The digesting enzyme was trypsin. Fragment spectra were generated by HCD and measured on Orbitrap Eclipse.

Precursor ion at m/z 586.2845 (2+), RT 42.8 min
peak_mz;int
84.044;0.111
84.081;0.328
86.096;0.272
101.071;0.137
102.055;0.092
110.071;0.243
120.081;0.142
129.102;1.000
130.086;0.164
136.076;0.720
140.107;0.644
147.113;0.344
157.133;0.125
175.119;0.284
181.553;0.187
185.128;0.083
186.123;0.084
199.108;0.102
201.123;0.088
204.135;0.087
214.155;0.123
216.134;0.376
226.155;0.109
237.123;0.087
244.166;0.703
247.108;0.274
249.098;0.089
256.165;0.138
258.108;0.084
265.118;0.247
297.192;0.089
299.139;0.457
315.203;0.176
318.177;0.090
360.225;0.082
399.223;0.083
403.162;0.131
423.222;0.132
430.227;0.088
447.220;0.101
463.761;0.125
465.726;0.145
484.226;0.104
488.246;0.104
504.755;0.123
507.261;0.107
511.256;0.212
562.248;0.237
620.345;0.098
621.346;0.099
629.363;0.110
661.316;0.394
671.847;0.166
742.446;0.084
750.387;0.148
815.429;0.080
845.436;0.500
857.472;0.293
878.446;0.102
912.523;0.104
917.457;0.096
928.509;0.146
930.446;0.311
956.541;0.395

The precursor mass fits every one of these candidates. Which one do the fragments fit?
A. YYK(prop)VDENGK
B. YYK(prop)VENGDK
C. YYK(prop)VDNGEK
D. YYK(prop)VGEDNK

Choice A, YYK(prop)VDENGK.

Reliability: 90%
Annotated peaks:
| m/z | ion |
|---|---|
| 147.11 | y1 +K |
| 204.14 | y2 +G |
| 318.18 | y3 +N |
| 447.22 | y4 +E |
| 562.25 | y5 +D |
| 661.32 | y6 +V |
| 845.44 | y7 +K(prop) |
| 423.22 | y7++ |
| 504.76 | y8++ +Y |
| 511.26 | b3 +YYK(prop) |
| 129.10 | y1-H2O |
| 130.09 | y1-NH3 |
| 186.12 | y2-H2O |
| 299.14 | a2 |
| 399.22 | internal-K(prop)VD |
| 84.04 | imm(E-H2O) |
| 84.08 | imm(K-NH3) |
| 102.06 | imm(E) |
| 136.08 | imm(Y) |